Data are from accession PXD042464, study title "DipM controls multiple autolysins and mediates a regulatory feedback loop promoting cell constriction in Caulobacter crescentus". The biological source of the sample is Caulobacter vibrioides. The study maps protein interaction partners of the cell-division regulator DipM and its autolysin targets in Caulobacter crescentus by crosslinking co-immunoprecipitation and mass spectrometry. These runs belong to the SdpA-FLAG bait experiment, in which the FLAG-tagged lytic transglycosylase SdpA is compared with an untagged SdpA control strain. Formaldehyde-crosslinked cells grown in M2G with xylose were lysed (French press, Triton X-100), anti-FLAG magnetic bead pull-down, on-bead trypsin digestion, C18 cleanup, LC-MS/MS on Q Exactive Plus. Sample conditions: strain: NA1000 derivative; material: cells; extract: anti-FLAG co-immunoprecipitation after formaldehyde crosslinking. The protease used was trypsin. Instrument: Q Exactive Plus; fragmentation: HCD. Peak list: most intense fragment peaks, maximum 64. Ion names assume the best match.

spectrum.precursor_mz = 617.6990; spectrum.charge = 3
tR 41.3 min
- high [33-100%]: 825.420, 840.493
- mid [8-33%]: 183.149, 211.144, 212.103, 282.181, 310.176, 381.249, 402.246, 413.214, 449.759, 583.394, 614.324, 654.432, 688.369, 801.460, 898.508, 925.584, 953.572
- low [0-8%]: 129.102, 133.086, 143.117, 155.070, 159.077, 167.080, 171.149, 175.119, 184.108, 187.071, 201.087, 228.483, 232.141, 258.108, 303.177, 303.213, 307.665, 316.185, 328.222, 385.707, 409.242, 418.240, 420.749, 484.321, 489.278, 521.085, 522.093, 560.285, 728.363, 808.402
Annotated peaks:
  840.493 b8
  898.508 y8
  449.759 y8++
  953.572 b9
  688.369 y6
  925.584 a9
  282.181 int PLA
  583.394 b5
  381.249 int GLPL
  801.460 y7
  654.432 b6
  303.213 y2
  258.108 int AEG
  129.102 y1-H2O
  420.749 b8++
  418.240 y3
  328.222 int LTL
  484.321 b4
  489.278 y4
Sequence: RLTLVAEGLPLAQADRK, probability 0.99
Modified residues: none
Matched intensity: 44%
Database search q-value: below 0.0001
Observed mass: 1850.075 Da
Residues the ladder does not order: R1-L4, E7-G8, A12-Q13, R16-K17